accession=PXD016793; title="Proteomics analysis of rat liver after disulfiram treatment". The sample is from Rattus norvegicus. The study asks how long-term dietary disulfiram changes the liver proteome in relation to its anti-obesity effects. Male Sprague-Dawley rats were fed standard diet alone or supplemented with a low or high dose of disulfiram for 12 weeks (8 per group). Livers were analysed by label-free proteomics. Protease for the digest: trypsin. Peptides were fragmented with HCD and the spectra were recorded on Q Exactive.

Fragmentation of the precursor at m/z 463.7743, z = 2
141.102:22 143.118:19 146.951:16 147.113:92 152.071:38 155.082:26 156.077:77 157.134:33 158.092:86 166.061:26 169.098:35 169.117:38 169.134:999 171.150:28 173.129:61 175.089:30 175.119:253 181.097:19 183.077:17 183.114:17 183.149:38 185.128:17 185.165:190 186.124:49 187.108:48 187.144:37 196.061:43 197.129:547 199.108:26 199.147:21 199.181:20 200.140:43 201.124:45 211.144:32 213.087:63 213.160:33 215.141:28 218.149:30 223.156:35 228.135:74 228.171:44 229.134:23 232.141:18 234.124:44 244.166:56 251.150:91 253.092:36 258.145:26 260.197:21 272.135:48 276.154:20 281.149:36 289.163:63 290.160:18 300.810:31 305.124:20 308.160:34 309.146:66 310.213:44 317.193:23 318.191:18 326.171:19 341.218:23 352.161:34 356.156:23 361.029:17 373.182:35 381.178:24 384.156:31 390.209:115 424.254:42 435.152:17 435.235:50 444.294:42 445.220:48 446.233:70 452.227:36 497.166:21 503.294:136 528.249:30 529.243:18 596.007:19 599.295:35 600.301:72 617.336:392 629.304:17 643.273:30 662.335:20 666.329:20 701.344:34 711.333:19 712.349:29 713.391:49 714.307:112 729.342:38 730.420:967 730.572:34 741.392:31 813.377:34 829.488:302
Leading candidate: PVLNITNR - 0.99
Molecular formula: C40H71N13O12; Calculated monoisotopic mass: 925.5345 Da; Precursor mass error: -0.5 ppm; Backbone bonds with an ion: 7 of 7; Protein match: Carbamoyl-phosphate synthase [ammonia], mitochondrial (Cps1, P07756); Organism: Rattus norvegicus; Measured neutral mass: 925.534 Da; Cleavage: one end was not made by the enzyme
Identified fragments:
175.12  y1
289.16  y2
390.21  y3
503.29  y4
617.34  y5
730.42  y6
829.49  y7
197.13  b2
310.21  b3
424.25  b4
158.09  y1-NH3
272.14  y2-NH3
373.18  y3-NH3
713.39  y6-NH3
169.13  a2
185.17  int. VL-CO
187.14  int. IT-CO
200.14  int. LN-CO
213.16  int. VL
215.14  int. IT
228.14  int. LN
341.22  int. LNI